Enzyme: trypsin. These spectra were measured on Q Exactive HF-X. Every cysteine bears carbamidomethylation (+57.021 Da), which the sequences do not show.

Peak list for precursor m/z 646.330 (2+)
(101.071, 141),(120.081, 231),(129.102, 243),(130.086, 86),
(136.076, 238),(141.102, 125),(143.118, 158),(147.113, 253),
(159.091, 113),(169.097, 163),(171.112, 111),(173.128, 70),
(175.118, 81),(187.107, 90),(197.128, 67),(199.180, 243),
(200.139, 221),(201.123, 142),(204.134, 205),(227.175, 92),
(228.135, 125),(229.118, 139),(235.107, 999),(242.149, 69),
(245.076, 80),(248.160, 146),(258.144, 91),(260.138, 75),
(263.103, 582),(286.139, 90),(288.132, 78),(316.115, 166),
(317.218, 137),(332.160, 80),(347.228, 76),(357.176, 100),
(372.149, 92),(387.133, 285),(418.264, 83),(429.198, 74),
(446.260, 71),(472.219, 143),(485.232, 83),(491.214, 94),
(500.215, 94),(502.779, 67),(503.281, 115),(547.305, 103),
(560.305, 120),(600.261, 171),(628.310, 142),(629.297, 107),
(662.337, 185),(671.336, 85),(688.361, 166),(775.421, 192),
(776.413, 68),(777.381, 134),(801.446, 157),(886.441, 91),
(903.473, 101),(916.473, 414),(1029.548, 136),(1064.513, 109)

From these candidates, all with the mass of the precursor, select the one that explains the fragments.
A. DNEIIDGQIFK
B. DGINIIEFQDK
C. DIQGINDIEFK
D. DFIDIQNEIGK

Which one? D, DFIDIQNEIGK. The b and y ion matches total 1 for A, 3 for B, 3 for C and 11 for D.

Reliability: very strong
Annotated peaks: 235.107 a2, 263.103 b2, 916.473 y8, 147.113 y1, 129.102 y1-H2O, 120.081 imm F, 204.134 y2, 688.361 y6, 801.446 y7, 101.071 imm Q, 317.218 y3, 1029.548 y9, 560.305 y5, 357.176 internal DIQ, 491.214 b4, 372.149 internal QNE, 187.107 y2-NH3, 130.086 y1-NH3, 671.336 y6-NH3, 485.232 internal IQNE, 446.260 y4